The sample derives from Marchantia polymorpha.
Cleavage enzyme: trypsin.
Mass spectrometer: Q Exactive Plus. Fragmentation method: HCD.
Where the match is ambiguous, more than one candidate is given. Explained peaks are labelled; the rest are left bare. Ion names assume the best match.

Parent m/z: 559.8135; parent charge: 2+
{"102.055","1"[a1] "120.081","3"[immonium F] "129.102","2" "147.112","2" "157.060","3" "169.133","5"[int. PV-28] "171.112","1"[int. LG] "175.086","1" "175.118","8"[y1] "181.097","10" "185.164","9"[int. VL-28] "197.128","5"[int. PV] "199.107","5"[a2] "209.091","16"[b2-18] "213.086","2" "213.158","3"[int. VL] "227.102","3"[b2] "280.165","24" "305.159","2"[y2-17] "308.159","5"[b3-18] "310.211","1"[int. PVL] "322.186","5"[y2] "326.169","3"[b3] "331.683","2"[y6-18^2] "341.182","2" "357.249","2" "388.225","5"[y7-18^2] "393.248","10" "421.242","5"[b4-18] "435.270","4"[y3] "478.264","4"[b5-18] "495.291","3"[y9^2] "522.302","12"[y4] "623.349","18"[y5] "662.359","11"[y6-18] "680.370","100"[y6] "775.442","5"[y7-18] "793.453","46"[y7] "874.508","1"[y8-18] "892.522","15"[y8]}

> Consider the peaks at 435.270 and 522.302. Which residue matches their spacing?
Spacing 87.032 -> serine (S), residue mass 87.032.

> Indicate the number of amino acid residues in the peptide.
Its length is 10 residues.

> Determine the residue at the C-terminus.
Arginine, written R.

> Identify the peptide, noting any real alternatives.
{"EPVLGTSLFR": 0.99}

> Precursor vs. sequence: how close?
With a calculated m/z of 559.8139, the error comes to -0.6 ppm.

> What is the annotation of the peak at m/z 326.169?
The peak at m/z 326.169 belongs to b3, i.e. the first 3 residues (EPV), charge 1+.

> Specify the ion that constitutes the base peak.
That peak, m/z 680.370, is y6: the last 6 residues (GTSLFR), charge 1+.